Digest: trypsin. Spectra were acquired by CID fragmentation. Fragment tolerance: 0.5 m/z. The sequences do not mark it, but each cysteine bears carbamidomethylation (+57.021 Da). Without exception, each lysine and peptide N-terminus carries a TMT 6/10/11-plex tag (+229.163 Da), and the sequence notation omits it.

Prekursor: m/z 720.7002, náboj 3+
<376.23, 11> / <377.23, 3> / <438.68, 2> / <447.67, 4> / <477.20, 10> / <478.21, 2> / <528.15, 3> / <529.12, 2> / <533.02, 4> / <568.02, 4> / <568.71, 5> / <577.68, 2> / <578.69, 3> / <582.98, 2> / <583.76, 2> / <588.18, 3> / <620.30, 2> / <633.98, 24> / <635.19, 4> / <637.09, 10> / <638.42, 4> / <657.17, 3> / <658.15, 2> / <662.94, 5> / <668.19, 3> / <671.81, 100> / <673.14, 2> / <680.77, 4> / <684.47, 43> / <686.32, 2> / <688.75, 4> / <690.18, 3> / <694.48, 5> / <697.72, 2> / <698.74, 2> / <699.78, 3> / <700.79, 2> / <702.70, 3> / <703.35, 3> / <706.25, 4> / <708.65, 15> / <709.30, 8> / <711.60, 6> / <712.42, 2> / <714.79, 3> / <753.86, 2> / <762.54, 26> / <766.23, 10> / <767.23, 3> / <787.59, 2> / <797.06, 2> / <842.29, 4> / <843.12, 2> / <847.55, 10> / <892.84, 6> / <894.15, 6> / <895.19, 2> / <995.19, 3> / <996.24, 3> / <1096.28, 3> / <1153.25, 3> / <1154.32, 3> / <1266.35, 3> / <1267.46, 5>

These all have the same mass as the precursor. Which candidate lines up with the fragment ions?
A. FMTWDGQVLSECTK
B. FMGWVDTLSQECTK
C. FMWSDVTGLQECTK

Choice C, FMWSDVTGLQECTK. b and y ions that find a matching peak: 7 for A, 9 for B and 15 for C.

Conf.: 99%
Assigned peaks: 376.23 [y(1)]; 477.20 [y(2)]; 478.21 [y(2) 13C]; 633.98 [b(9)^2]; 637.09 [y(3)]; 690.18 [y(10)^2]; 697.72 [b(10)^2]; 762.54 [b(11)^2]; 766.23 [y(4)]; 767.23 [y(4) 13C]; 842.29 [b(12)^2]; 1096.28 [b(7)]